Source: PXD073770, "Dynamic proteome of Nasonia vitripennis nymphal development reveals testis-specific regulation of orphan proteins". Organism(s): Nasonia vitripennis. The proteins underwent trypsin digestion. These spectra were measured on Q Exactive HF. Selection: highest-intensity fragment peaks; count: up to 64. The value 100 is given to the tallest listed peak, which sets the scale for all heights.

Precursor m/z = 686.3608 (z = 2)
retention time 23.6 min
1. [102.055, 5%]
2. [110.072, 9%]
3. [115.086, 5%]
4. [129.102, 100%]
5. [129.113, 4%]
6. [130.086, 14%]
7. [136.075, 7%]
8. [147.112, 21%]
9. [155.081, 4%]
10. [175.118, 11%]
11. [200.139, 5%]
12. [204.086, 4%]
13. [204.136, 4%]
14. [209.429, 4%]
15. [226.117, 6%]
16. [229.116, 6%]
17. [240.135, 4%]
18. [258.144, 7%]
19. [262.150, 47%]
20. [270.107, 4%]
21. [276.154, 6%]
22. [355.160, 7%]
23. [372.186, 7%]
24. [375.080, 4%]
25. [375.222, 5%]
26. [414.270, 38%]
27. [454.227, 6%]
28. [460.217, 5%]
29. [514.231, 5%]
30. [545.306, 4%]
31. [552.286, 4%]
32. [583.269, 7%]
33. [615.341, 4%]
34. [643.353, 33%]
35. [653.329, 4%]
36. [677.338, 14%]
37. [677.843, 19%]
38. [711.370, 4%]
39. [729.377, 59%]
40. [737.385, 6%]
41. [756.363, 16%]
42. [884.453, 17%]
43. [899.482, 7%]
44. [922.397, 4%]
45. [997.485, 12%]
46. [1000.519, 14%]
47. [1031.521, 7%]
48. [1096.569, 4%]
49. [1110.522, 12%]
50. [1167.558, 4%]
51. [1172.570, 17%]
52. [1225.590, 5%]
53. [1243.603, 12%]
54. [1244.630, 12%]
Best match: KAGDTGIPQEVEK
P(correct): 0.99
Runners-up: none found
Chemical formula: C58H98N16O22
Explained intensity: 53%
Bond coverage: 8 of 12
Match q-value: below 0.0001
Precursor neutral mass: 1370.707 Da
Order not fixed by the main ion series: G3-D4, G6-I7, P8-E10
Fragment ions:
102.055,E immonium
129.102,y1-H2O
130.086,y1-NH3
147.112,y1
200.139,b2
240.135,b3-NH3
258.144,y2-H2O
276.154,y2
355.160,b4-NH3
372.186,b4
375.222,y3
454.227,internal PQEV
583.269,internal PQEVE
677.843,parent-NH3²⁺
711.370,y6-H2O
729.377,y6
899.482,y8
997.485,b10
1000.519,y9
1096.569,b11
1172.570,y11
1225.590,b12
1243.603,y12